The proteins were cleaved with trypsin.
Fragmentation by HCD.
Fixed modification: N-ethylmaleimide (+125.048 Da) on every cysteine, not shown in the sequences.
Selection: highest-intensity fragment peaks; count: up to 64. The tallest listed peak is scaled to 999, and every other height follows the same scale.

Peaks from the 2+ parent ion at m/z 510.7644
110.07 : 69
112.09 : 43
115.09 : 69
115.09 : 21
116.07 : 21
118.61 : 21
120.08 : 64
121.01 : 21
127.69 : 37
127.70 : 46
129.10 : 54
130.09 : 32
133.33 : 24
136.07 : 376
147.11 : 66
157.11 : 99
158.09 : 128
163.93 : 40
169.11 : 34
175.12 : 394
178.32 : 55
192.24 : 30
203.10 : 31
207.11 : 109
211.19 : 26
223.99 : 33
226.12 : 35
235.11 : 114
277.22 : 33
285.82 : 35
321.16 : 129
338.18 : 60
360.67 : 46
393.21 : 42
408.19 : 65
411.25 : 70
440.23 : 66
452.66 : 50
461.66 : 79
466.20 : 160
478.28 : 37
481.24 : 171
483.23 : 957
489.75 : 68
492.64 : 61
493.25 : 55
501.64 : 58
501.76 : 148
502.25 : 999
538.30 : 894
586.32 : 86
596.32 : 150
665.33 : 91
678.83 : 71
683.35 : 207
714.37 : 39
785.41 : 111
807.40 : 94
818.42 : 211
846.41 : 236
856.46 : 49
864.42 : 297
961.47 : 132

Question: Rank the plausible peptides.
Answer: RGGPDISYR [secure]

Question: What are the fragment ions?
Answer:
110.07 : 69 [?]
112.09 : 43 [imm(R-NH3)]
115.09 : 69 [?]
115.09 : 21 [?]
116.07 : 21 [?]
118.61 : 21 [?]
120.08 : 64 [?]
121.01 : 21 [?]
127.69 : 37 [?]
127.70 : 46 [?]
129.10 : 54 [?]
130.09 : 32 [?]
133.33 : 24 [?]
136.07 : 376 [imm(Y)]
147.11 : 66 [?]
157.11 : 99 [y(1)-H2O]
158.09 : 128 [y(1)-NH3]
163.93 : 40 [?]
169.11 : 34 [?]
175.12 : 394 [y(1)]
178.32 : 55 [?]
192.24 : 30 [?]
203.10 : 31 [?]
207.11 : 109 [?]
211.19 : 26 [?]
223.99 : 33 [?]
226.12 : 35 [?]
235.11 : 114 [?]
277.22 : 33 [?]
285.82 : 35 [?]
321.16 : 129 [y(2)-NH3]
338.18 : 60 [y(2)]
360.67 : 46 [?]
393.21 : 42 [?]
408.19 : 65 [y(3)-NH3]
411.25 : 70 [?]
440.23 : 66 [?]
452.66 : 50 [?]
461.66 : 79 [?]
466.20 : 160 [b(5)-NH3]
478.28 : 37 [?]
481.24 : 171 [?]
483.23 : 957 [b(5)]
489.75 : 68 [?]
492.64 : 61 [?]
493.25 : 55 [?]
501.64 : 58 [?]
501.76 : 148 [parent-H2O++]
502.25 : 999 [parent-NH3++]
538.30 : 894 [y(4)]
586.32 : 86 [?]
596.32 : 150 [b(6)]
665.33 : 91 [b(7)-H2O]
678.83 : 71 [?]
683.35 : 207 [b(7)]
714.37 : 39 [?]
785.41 : 111 [?]
807.40 : 94 [y(7)]
818.42 : 211 [a(8)]
846.41 : 236 [b(8)]
856.46 : 49 [?]
864.42 : 297 [y(8)]
961.47 : 132 [?]

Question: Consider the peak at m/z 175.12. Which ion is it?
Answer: The identity of the m/z 175.12 peak is y(1): the last residue (R), charge 1+.

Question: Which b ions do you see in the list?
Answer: b5, b6, b7 and b8.

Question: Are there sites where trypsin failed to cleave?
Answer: 1 missed: after R1.

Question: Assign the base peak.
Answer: The ion observed at m/z 502.25 is parent-NH3++. It represents the whole peptide after loss of ammonia.